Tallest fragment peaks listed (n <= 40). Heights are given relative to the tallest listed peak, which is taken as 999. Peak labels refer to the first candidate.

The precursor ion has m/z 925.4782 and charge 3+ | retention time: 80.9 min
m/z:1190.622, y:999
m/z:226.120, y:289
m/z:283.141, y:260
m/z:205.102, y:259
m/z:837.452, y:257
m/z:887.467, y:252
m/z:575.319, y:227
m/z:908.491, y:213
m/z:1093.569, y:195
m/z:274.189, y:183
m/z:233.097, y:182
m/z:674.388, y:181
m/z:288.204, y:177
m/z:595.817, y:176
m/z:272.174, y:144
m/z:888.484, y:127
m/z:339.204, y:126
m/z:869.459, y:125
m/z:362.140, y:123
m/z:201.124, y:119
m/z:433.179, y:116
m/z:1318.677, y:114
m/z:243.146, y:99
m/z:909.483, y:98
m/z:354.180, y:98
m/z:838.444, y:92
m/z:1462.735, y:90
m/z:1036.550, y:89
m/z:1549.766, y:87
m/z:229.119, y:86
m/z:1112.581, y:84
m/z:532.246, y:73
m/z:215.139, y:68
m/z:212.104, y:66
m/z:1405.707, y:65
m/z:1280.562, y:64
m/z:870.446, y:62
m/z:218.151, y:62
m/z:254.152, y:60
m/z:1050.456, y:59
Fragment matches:
201.124,int. IS
205.102,a2
226.120,int. PQ
233.097,b2
243.146,int. NK
283.141,int. PGQ
288.204,y2
339.204,int. LPQ
354.180,int. APGQ
362.140,b3
433.179,b4
532.246,b5
575.319,y5
595.817,y11 2+
674.388,y6
837.452,y7
869.459,b8-H2O
870.446,b8-NH3
887.467,b8
908.491,y8
1036.550,y9
1093.569,y10
1112.581,b10
1190.622,y11
1318.677,y13
1405.707,y14
1462.735,y15
1549.766,y16
Likeliest peptide: TMEAVNKLPQISGSGAPGQAYVSAELR 0.99
Mods: none
Formula: C119H196N34O40S
Calculated monoisotopic mass: 2773.4069 Da
Error: +2.1 ppm
Explained intensity: 82%
Bond coverage: 18 of 26
Source protein: Chaperone protein ClpB (clpB, Q1PWY3)
Organism: Kuenenia stuttgartiensis
Measured neutral mass: 2773.413 Da
Residues whose order the peaks leave open: T1-M2, N6-L8, P9-Q10, G15-A16, S23-E25, L26-R27

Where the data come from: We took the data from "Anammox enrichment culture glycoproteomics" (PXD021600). Species listed for the study: Candidatus Kuenenia stuttgartensis and Candidatus Brocadia sapporoensis. Sample details: material: enrichment culture biomass. The proteins were cleaved with trypsin. Setup: Q Exactive, HCD.